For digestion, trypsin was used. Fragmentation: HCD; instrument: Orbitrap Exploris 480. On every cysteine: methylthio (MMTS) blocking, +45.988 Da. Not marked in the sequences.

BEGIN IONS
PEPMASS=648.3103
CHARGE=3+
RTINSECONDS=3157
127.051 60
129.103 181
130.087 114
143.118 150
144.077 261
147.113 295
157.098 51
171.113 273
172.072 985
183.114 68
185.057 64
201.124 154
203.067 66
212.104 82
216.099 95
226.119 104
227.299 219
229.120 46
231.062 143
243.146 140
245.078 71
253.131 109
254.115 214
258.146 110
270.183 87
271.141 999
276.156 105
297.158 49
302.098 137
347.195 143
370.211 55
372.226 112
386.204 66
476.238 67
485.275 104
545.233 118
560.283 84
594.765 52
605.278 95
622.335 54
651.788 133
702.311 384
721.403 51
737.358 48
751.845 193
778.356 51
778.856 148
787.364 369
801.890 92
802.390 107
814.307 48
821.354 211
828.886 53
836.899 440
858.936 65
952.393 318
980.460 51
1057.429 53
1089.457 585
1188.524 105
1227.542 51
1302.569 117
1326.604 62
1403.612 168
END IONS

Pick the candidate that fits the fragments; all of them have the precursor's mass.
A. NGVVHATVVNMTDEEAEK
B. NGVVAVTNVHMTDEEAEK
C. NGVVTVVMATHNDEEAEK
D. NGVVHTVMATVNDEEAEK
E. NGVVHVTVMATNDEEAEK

The peptide is NGVVAVTNVHMTDEEAEK (B). Number of matched b and y ions: 12 for A, 21 for B, 10 for C, 10 for D and 10 for E.

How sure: 0.99
Fragment annotation:
129.103 y1-H2O
130.087 y1-NH3
143.118 internal VA-CO
144.077 a2
147.113 y1
157.098 internal GV
171.113 internal VA
172.072 b2
183.114 internal VT-H2O
201.124 internal VT
216.099 internal TN
243.146 a3
245.078 internal DE
253.131 b3-H2O
254.115 b3-NH3
258.146 y2-H2O
270.183 internal VVA
271.141 b3
276.156 y2
347.195 y3
370.211 b4
386.204 internal AVTN
476.238 y4
545.233 y9^2
594.765 y10^2
605.278 y5
651.788 y11^2
702.311 y12^2
751.845 y13^2
778.356 y14-H2O^2
778.856 y14-NH3^2
787.364 y14^2
821.354 y7
836.899 y15^2
952.393 y8
1089.457 y9
1188.524 y10
1302.569 y11
1403.612 y12